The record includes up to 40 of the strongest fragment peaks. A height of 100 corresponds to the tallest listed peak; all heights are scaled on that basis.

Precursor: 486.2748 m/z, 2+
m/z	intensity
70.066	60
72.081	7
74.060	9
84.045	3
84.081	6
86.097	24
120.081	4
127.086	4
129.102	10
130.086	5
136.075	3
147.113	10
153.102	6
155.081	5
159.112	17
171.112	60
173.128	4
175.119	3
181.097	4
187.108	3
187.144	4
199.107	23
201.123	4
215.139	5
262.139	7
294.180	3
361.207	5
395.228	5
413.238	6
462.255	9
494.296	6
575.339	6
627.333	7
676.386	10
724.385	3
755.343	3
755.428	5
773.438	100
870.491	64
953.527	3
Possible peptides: {"TPPTLTVDK": "99%"}
Modified residues: none
Calculated mass: 970.5335 Da
Precursor mass error: +1.6 ppm
Bonds covered: 8 of 8
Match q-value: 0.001
Protein's organism: Candidatus Nitrosocaldus
Residues whose order the peaks leave open: none
Marked peaks:
70.066	60	immonium P
72.081	7	immonium V
74.060	9	a1
84.045	3	unassigned
84.081	6	immonium K-NH3
86.097	24	immonium L/I
120.081	4	unassigned
127.086	4	unassigned
129.102	10	y1-H2O
130.086	5	y1-NH3
136.075	3	unassigned
147.113	10	y1
153.102	6	unassigned
155.081	5	unassigned
159.112	17	unassigned
171.112	60	a2
173.128	4	internal-TV-CO
175.119	3	unassigned
181.097	4	b2-H2O
187.108	3	unassigned
187.144	4	internal-TL-CO
199.107	23	b2
201.123	4	internal-TV
215.139	5	internal-TL
262.139	7	y2
294.180	3	unassigned
361.207	5	y3
395.228	5	unassigned
413.238	6	internal-PTLT
462.255	9	y4
494.296	6	unassigned
575.339	6	y5
627.333	7	internal-PTLTVD
676.386	10	y6
724.385	3	unassigned
755.343	3	unassigned
755.428	5	y7-H2O
773.438	100	y7
870.491	64	y8
953.527	3	unassigned

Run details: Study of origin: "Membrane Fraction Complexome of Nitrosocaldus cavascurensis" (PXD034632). Species sampled: Candidatus Nitrosocaldus cavascurensis. The study investigates the subunit composition of the archaeal ammonia monooxygenase (AMO) complex using blue-native PAGE complexome profiling of membrane protein complexes. This dataset covers the thermophilic ammonia-oxidizing archaeon Nitrosocaldus cavascurensis, grown as a bioreactor batch culture; selected gel bands from one membrane preparation were analysed by mass spectrometry. The sample: material: cell membrane fraction; medium: freshwater medium with 1 mM ammonium chloride and 1 mM pyruvate; setting: bioreactor batch culture at 68 °C, pH 7.0; extract: n-dodecyl-beta-D-maltoside solubilized membrane proteins, blue-native PAGE gel bands. Proteins were digested with trypsin. Analysis was carried out on Q Exactive HF. Where isotope peaks gave a fragment's charge, it was converted to its singly charged m/z.